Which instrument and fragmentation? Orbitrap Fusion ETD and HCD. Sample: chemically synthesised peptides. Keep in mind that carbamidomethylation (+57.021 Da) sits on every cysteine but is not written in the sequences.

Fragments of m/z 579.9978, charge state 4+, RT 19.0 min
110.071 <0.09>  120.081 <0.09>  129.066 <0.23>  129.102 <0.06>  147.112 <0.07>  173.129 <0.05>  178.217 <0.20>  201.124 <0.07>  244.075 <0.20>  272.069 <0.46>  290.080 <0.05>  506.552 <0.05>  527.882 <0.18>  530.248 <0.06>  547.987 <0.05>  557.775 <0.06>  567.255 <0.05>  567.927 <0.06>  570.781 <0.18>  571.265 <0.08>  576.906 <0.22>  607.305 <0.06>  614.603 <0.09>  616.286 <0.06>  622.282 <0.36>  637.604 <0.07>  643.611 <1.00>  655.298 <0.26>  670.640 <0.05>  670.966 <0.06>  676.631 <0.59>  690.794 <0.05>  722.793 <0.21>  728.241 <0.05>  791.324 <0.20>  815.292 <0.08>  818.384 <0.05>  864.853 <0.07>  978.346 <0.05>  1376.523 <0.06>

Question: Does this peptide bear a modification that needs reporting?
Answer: Yes. Modification entry: oxidation on M19.

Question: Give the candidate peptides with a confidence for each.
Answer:
1. ECVSLFHGGKSHYSCGGCM[Oxidation]K	99%

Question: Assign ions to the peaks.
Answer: 147.11 y1 | 728.24 y6 | 815.29 y7 | 978.35 y8 | 722.79 y13 2+ | 791.32 y14 2+ | 527.88 y14 3+ | 864.85 y15 2+ | 576.91 y15 3+ | 614.60 y16 3+ | 643.61 y17 3+ | 676.63 y18 3+ | 290.08 b2 | 129.10 y1-H2O | 690.79 y13-CH4SO 2+ | 272.07 b2-H2O | 173.13 int(SL-CO) | 201.12 int(SL) | 110.07 imm. H | 120.08 imm. F